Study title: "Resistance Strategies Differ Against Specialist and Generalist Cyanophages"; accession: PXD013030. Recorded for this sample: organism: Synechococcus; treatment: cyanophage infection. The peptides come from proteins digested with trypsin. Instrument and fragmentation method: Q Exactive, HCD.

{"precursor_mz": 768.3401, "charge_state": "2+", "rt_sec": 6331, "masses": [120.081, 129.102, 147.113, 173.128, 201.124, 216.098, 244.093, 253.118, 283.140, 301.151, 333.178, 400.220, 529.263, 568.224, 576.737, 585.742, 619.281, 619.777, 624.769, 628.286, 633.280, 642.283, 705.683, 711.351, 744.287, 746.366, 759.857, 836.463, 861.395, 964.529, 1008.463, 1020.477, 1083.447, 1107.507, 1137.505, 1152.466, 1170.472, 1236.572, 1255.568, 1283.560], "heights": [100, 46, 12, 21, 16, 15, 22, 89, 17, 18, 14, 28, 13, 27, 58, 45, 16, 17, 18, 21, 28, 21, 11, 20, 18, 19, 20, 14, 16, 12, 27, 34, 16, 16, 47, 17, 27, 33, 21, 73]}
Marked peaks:
  253.118 y2
  744.287 b7
  1083.447 b10
  1170.472 b11
  585.742 b11²⁺
  1283.560 b12
  642.283 b12²⁺
  1152.466 b11-H2O
  576.737 b11-H2O²⁺
  633.280 b12-H2O²⁺
  1255.568 a12
  173.128 internal SI-CO
  201.124 internal SI
  216.098 internal QS
  244.093 internal DQ
  120.081 imm(F)
Possible sequences:
  GDGDQDRPNQSIFS 0.90
Modified residues: none
Molecular formula: C62H94N20O26
Error: +0.5 ppm
Bond coverage: 4 of 13
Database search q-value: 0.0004
Precursor neutral mass: 1534.666 Da